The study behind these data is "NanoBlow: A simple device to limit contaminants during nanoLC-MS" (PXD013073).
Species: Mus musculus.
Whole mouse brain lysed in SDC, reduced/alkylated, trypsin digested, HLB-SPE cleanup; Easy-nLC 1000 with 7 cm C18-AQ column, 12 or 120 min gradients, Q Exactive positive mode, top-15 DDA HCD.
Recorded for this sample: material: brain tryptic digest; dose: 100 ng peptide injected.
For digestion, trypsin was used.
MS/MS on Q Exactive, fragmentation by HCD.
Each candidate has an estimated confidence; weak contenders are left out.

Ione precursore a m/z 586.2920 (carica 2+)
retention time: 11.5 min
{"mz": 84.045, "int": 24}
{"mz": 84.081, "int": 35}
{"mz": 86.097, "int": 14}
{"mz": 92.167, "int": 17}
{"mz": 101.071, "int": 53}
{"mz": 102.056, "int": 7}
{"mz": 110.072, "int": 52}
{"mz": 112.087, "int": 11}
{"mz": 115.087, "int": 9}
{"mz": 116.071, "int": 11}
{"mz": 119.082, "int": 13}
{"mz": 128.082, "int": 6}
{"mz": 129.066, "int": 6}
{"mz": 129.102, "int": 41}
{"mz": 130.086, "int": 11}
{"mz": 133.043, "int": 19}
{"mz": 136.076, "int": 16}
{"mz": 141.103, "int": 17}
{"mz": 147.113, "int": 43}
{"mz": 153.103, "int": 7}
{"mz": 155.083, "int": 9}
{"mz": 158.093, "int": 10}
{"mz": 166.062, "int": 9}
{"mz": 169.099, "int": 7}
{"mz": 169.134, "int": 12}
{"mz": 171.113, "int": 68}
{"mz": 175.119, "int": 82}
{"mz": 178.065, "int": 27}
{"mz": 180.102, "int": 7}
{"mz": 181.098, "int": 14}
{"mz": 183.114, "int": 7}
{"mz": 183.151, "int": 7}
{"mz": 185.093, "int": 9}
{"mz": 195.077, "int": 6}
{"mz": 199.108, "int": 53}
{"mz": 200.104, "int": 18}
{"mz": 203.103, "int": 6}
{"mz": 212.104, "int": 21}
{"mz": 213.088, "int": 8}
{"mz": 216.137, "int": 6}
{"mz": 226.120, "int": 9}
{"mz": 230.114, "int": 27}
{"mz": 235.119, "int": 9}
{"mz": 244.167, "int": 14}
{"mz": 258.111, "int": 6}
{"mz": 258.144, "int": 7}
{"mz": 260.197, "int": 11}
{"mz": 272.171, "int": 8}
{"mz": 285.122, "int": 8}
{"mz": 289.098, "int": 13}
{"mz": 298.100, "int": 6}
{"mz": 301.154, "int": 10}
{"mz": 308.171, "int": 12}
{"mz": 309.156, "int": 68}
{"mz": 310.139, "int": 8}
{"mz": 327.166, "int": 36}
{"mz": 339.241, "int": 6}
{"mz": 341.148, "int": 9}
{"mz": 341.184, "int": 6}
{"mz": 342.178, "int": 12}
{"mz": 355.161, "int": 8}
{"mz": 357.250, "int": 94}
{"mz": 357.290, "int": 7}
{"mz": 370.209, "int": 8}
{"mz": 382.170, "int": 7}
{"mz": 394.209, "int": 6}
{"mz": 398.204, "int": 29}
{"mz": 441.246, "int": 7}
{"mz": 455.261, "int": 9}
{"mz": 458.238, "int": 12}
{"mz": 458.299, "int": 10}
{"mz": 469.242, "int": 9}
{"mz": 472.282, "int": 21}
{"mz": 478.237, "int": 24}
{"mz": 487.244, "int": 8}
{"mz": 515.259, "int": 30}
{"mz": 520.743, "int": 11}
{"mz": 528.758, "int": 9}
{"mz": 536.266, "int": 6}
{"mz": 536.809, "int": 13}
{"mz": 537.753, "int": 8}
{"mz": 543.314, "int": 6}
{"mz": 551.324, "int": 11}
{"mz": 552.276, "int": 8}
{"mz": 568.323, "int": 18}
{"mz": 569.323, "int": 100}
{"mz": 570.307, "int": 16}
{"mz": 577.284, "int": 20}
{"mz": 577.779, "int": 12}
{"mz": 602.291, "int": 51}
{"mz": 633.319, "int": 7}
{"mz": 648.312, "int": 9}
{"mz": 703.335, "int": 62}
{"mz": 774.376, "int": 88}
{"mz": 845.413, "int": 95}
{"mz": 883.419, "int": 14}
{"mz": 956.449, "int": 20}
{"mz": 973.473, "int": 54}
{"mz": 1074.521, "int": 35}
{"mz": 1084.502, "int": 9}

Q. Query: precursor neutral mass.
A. 1170.569 Da; that is (m/z − 1.00728) times 2.

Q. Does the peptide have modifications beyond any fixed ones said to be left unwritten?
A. No, nothing to report.

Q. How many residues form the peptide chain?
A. 12 residues.

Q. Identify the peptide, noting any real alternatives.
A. PTQAATSGGPER
Estimated confidence: firm

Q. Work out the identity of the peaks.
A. 175.119 -> y1 +R | 458.238 -> y4 +GPE | 515.259 -> y5 +G | 602.291 -> y6 +S | 703.335 -> y7 +T | 774.376 -> y8 +A | 845.413 -> y9 +A | 973.473 -> y10 +Q | 487.244 -> y10++ | 1074.521 -> y11 +T | 199.108 -> b2 +PT | 327.166 -> b3 +Q | 398.204 -> b4 +A | 469.242 -> b5 +A | 158.093 -> y1-NH3 | 956.449 -> y10-NH3 | 478.237 -> y10-H2O++ | 528.758 -> y11-H2O++ | 181.098 -> b2-H2O | 309.156 -> b3-H2O | 310.139 -> b3-NH3 | 552.276 -> b6-H2O | 171.113 -> a2 | 370.209 -> a4 | 441.246 -> a5 | 577.284 -> prec-H2O++ | 577.779 -> prec-NH3++ | 155.083 -> internal GP | 200.104 -> internal QA | 212.104 -> internal GGP | 230.114 -> internal TQ | 301.154 -> internal TQA | 341.148 -> internal GGPE | 84.045 -> imm(E-H2O) | 101.071 -> imm(Q) | 102.056 -> imm(E) | 112.087 -> imm(R-NH3)

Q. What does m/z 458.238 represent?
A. Ion y4 is the peak at m/z 458.238: the last 4 residues (GPER), charge 1+.

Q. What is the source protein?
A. Capping protein inhibiting regulator of actin like (Cracdl, E9Q3M9), residues 756 to 767.

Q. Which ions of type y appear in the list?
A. y1, y4, y5, y6, y7, y8, y9, y10 and y11.

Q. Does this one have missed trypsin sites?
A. Count: 0.